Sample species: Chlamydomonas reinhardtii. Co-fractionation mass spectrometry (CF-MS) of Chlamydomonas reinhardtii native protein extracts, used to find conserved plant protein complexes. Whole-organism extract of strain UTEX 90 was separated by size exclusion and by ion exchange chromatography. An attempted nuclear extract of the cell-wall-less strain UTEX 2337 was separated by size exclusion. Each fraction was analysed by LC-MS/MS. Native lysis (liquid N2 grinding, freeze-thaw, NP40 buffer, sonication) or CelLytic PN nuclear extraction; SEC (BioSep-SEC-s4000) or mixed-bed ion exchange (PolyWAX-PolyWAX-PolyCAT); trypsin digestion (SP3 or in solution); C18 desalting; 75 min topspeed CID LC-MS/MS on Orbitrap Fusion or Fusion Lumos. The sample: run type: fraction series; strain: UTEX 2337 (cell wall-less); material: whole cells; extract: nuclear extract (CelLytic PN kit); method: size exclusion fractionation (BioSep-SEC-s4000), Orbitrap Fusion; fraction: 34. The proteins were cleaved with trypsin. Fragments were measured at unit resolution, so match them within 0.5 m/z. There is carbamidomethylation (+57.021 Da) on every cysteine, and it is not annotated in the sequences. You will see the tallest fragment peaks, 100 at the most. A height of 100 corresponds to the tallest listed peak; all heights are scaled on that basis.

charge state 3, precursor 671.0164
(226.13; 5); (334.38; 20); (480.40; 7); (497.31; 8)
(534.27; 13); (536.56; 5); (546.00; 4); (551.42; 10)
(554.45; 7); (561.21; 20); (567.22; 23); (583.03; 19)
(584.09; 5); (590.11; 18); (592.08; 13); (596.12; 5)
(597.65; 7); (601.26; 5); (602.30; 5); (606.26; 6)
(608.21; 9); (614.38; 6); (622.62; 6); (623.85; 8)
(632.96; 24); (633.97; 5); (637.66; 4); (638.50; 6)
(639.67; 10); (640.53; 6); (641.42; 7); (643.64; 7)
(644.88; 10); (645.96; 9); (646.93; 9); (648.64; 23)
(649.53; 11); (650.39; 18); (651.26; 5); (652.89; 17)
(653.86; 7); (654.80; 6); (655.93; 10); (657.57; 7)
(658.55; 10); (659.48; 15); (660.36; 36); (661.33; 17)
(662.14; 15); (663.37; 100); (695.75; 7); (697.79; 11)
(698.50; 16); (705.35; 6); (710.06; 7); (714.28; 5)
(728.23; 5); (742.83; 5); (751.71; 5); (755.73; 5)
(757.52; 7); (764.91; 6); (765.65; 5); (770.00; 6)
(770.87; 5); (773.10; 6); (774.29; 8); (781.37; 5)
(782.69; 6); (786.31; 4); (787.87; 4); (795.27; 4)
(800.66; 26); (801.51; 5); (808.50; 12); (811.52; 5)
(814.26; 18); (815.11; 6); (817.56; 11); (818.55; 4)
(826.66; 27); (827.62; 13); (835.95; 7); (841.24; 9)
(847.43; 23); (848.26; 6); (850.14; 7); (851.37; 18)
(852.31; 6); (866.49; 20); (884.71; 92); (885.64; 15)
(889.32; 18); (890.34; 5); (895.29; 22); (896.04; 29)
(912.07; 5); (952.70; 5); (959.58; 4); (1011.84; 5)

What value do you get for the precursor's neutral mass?
2010.027 Da, the result of (m/z minus 1.00728) times 3.

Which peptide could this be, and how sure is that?
DKPAPTSGAVKPQAAASDATK [0.95]

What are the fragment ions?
{"b(2)-H2O": 226.13, "y(17)+++": 534.27, "y(19)+++": 590.11, "y(20)+++": 632.96, "b(13)++": 639.67, "y(7)": 663.37, "y(17)++": 800.66, "y(18)++": 835.95, "b(18)++": 847.43, "y(19)++": 884.71, "y(10)": 959.58}

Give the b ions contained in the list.
b13 and b18.

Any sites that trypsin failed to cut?
Count: 0.

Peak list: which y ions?
y7, y10, y17, y18, y19 and y20.